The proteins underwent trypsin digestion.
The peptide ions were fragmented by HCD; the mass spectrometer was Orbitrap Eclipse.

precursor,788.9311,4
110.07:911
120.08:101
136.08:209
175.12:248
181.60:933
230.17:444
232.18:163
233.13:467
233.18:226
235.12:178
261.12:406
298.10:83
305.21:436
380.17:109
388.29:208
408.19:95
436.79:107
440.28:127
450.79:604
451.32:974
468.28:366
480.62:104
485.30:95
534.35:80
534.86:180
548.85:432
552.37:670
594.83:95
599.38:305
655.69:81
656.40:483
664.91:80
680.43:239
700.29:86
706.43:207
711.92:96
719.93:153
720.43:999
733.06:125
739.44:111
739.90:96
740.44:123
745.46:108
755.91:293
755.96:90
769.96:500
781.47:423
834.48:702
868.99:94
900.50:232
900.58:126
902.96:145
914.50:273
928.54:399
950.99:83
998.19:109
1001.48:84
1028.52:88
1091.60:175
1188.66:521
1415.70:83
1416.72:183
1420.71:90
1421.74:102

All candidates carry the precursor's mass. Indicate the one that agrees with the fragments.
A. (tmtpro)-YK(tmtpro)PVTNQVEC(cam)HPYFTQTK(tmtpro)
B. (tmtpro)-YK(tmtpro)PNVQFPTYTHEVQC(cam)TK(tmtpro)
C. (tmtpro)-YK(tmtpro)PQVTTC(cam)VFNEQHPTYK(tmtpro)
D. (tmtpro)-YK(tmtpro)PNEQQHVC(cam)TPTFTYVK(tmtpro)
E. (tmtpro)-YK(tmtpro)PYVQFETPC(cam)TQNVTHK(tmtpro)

Choose A, (tmtpro)-YK(tmtpro)PVTNQVEC(cam)HPYFTQTK(tmtpro).

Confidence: 99%
Assignments:
- 451.32: y1+
- 552.37: y2+
- 680.43: y3+
- 781.47: y4+
- 928.54: y5+
- 1091.60: y6+
- 1188.66: y7+
- 594.83: y7++
- 468.28: b1+
- 900.58: b2+
- 450.79: b2++
- 548.85: b4++
- 599.38: b5++
- 656.40: b6++
- 720.43: b7++
- 769.96: b8++
- 834.48: b9++
- 914.50: b10++
- 655.69: b11+++
- 534.35: y2-H2O+
- 711.92: b7-NH3++
- 440.28: a1+
- 233.13: internal PY-CO
- 235.12: internal HP
- 261.12: internal PY
- 298.10: internal C(cam)H
- 408.19: internal PYF
- 110.07: imm H
- 120.08: imm F
- 136.08: imm Y
- 305.21: whole tag